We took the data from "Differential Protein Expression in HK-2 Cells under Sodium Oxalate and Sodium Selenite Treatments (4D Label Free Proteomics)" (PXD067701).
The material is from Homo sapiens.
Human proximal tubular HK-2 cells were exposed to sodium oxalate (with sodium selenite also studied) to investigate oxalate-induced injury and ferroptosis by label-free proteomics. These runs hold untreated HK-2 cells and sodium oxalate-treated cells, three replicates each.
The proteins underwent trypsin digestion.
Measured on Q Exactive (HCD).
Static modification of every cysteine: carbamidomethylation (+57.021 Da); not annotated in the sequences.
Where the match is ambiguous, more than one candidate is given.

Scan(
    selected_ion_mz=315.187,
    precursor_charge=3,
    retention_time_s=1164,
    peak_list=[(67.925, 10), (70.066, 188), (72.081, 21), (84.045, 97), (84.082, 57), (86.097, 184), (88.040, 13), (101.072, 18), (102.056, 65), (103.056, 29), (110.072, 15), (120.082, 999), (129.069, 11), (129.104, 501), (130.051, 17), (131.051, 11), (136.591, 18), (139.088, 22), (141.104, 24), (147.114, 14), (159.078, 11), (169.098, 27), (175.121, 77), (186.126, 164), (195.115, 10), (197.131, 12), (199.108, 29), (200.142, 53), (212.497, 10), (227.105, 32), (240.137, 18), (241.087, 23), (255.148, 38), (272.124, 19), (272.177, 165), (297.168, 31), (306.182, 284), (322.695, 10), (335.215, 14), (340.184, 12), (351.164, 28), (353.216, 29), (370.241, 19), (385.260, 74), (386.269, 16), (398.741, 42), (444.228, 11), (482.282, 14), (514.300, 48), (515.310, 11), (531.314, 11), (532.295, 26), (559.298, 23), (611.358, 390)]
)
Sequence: FGKPELPR
Posterior probability: 99%
Could also be: none close
Modified residues: none
Elemental formula: C44H70N12O11
Theoretical neutral mass: 942.5287 Da
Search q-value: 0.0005
Protein match: Cyclin-G-associated kinase (GAK, O14976)
Protein's organism: Homo sapiens
Observed mass: 942.539 Da
Fragment assignments: 175.121 y1, 272.177 y2, 136.591 y2++, 385.260 y3, 514.300 y4, 611.358 y5, 306.182 y5++, 398.741 y7++, 559.298 b5, 255.148 y2-NH3, 186.126 internal GK, 199.108 internal PE-CO, 227.105 internal PE, 70.066 immonium P, 84.045 immonium E-H2O, 84.082 immonium K-NH3, 86.097 immonium L/I, 102.056 immonium E, 120.082 immonium F